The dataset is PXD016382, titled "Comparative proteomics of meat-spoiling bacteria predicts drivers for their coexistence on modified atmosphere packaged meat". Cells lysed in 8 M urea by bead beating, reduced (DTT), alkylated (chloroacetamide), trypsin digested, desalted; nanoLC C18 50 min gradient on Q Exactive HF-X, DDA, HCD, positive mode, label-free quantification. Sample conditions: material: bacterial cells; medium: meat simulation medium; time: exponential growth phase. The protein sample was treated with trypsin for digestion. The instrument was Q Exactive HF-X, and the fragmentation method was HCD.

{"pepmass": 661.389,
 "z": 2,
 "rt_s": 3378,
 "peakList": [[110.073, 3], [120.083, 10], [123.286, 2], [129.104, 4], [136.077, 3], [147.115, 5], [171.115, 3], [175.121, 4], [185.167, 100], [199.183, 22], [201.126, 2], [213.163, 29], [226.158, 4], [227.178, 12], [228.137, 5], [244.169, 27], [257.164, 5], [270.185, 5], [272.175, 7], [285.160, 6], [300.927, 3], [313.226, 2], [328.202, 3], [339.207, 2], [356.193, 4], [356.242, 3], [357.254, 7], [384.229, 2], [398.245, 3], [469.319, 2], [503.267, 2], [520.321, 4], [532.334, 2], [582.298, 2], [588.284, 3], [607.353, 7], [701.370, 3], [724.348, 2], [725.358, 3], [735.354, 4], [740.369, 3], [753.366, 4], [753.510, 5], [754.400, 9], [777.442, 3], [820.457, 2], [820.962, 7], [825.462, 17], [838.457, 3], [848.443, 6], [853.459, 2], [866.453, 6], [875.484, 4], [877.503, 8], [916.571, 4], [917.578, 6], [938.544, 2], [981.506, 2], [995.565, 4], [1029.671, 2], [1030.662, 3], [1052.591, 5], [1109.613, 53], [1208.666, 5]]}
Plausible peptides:
- LVGGGLAFSYLPK [very high]
PTMs: none; Molecular formula: C64H100N14O16; Cleavages seen: 10 of 12; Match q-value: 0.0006; Observed mass: 1320.763 Da; Order not fixed by the main ion series: L1-V2, A7-F8
Matched peaks:
| m/z | ion |
|---|---|
| 120.08 | F immonium |
| 129.10 | y1-H2O |
| 136.08 | Y immonium |
| 147.12 | y1 |
| 171.12 | internal GL |
| 185.17 | a2 |
| 213.16 | b2 |
| 226.16 | y2-H2O |
| 228.14 | internal GGL |
| 244.17 | y2 |
| 270.19 | b3 |
| 285.16 | internal GGGL |
| 357.25 | y3 |
| 384.23 | b5 |
| 520.32 | y4 |
| 607.35 | y5 |
| 825.46 | y7 |
| 938.54 | y8 |
| 995.57 | y9 |
| 1052.59 | y10 |
| 1109.61 | y11 |